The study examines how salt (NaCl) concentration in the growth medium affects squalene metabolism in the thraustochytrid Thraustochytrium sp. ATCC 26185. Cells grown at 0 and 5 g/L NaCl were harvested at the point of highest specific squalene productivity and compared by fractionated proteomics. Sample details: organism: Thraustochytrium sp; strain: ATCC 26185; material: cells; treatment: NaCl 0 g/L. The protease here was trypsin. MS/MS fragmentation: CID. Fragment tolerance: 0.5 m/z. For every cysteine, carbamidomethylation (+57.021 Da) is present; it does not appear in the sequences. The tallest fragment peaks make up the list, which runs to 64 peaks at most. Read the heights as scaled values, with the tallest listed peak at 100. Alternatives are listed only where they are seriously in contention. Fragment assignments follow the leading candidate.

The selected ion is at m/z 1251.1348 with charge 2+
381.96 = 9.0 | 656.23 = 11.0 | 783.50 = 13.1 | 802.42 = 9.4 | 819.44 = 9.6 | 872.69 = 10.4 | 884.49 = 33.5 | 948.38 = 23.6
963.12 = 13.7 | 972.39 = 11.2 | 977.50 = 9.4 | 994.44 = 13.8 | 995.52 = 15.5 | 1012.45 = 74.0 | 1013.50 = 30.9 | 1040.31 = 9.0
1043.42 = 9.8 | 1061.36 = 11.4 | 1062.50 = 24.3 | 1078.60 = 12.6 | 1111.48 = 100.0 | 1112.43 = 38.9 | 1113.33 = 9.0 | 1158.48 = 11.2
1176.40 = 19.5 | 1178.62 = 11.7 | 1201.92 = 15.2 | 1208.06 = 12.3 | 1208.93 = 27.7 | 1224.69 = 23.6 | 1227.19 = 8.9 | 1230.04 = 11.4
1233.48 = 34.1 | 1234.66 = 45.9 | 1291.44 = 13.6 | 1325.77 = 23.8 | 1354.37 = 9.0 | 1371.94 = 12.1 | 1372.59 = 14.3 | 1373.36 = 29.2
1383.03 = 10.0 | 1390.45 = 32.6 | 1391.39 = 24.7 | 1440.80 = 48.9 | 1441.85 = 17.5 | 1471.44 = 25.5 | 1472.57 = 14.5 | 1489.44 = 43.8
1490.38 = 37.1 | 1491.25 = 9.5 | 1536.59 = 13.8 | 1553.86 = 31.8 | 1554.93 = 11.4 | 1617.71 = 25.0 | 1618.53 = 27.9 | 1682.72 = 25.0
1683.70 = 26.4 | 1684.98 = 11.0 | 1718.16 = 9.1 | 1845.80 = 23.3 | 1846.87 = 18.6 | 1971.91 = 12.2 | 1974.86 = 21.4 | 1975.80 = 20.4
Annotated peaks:
1111.48 y9
1012.45 y8
1440.80 y12
1489.44 b14
1112.43 y9+i
1490.38 b14+i
884.49 y7
1390.45 b13
1553.86 y13
1013.50 y8+i
1618.53 b15+i
1683.70 y14+i
1617.71 b15
1682.72 y14
1391.39 b13+i
1325.77 y11
1224.69 y10
948.38 b9
1845.80 y15
1974.86 y16
1975.80 y16+i
1176.40 b11
1846.87 y15+i
1441.85 y12+i
995.52 y8-NH3
1201.92 y21(2+)
1372.59 b13-H2O
994.44 y8-H2O
783.50 y6
1554.93 y13+i
1061.36 b10
1158.48 b11-H2O
656.23 b7
1043.42 b10-H2O
819.44 b8
Top candidate: VGGDVVEYELDTLVQTCSILYK
Reliability: very strong
Modifications: only the fixed ones | Molecular formula: C111H177N25O38S | Calculated monoisotopic mass: 2500.2407 Da | Matched intensity: 68% | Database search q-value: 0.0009 | Measured neutral mass: 2500.255 Da